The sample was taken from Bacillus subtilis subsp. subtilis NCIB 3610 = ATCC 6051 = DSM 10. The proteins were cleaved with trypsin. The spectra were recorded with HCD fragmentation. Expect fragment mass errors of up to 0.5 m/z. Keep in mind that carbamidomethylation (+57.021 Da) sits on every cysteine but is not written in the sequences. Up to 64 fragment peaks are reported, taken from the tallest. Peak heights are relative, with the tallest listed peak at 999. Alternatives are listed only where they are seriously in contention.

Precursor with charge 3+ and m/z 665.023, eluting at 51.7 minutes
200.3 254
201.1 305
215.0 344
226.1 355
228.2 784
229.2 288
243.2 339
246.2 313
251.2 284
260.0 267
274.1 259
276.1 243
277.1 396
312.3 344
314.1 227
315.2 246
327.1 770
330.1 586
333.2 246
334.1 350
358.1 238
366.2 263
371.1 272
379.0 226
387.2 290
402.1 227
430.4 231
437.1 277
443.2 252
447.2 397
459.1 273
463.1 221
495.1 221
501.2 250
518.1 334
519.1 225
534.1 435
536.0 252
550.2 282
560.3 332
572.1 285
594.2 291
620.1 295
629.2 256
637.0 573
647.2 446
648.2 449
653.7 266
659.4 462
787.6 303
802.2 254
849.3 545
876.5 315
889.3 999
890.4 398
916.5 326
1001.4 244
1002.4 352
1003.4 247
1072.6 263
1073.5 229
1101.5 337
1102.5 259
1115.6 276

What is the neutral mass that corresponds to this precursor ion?
Take the m/z, subtract 1.00728, multiply what remains by 3, and you get 1992.047 Da.

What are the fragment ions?
y2 at 333.2, y3 at 447.2, y4 at 560.3, y5 at 659.4, y9 at 1001.4, y9^2 at 501.2, y10 at 1072.6, y16^2 at 876.5, b2 at 243.2, b3 at 358.1, b5 at 572.1, y2-H2O at 315.2, a2 at 215.0, a3 at 330.1, a4 at 443.2

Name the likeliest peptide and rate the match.
NQDITVHLAGGDLVINWK
Probability: 0.99